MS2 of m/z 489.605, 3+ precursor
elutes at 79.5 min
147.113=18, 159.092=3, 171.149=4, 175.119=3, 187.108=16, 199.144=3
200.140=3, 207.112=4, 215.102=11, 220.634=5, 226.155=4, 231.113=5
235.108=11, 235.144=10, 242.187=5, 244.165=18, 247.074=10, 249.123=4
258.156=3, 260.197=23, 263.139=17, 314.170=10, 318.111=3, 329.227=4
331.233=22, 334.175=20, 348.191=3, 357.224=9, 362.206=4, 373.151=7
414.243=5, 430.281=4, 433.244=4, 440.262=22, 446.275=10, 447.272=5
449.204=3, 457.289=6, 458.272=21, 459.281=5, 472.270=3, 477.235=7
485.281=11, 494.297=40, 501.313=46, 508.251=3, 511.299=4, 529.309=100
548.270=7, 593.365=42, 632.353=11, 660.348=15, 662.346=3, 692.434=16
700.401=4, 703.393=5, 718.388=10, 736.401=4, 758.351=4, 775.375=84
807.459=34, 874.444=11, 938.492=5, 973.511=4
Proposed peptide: [Formyl]-KTVTAMDVVYALK
Reliability: 0.55
Alternatives: KTVT[Formyl]AMDVVYALK, 0.05; K[Formyl]TVTAMDVVYALK, 0.05; KT[Formyl]VTAMDVVYALK, 0.05
Explained peaks, taking the likeliest candidate:
| m/z | ion |
|---|---|
| 147.113 | y1 |
| 260.197 | y2 |
| 331.233 | y3 |
| 494.297 | y4 |
| 593.365 | y5 |
| 692.434 | y6 |
| 807.459 | y7 |
| 938.492 | y8 |
| 973.511 | b9 |
| 242.187 | y2-H2O |
| 171.149 | int VV-CO |
| 187.108 | int DV-CO |
| 199.144 | int VV |
| 207.112 | int YA-CO |
| 215.102 | int DV |
| 235.108 | int YA |
| 235.144 | int VY-CO |
| 247.074 | int MD |
| 263.139 | int VY |
| 314.170 | int DVV |
| 318.111 | int AMD |
| 334.175 | int VYA |
| 348.191 | int YAL |
| 362.206 | int VVY |
| 433.244 | int VVYA |
| 477.235 | int DVVY |

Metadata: Sample species: Rattus norvegicus. Enzymatic digestion was performed using trypsin. Note that the data were acquired on Q Exactive with HCD fragmentation.